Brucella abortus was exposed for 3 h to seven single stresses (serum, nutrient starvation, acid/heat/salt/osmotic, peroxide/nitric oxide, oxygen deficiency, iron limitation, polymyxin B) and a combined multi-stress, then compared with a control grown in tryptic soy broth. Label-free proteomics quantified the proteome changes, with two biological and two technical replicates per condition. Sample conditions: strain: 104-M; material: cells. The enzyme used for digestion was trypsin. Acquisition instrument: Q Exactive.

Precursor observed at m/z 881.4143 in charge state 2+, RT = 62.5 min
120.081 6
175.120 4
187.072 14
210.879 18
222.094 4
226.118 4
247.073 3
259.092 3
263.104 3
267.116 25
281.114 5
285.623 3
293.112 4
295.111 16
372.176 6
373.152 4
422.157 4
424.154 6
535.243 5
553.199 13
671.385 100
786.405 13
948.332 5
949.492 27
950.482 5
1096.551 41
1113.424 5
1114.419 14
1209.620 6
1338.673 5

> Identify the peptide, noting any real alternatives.
MYEELFYDPSLAQR (99%)

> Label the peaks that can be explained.
671.385 -> y6; 1096.551 -> y9; 949.492 -> y8; 267.116 -> a2; 295.111 -> b2; 553.199 -> b4; 786.405 -> y7; 424.154 -> b3; 1209.620 -> y10; 372.176 -> internal EEL; 120.081 -> imm. F; 535.243 -> internal YEEL; 1338.673 -> y11; 175.120 -> y1; 293.112 -> internal YE; 422.157 -> internal YEE; 259.092 -> internal EE

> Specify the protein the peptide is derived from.
Hypothetical epimerase/dehydratase (BruAb1_0532, Q57EL3), residues 561 to 574.

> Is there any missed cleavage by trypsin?
No, none.

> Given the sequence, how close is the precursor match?
The theoretical m/z is 881.4113, which gives an error of +3.4 ppm.

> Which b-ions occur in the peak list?
b2, b3 and b4.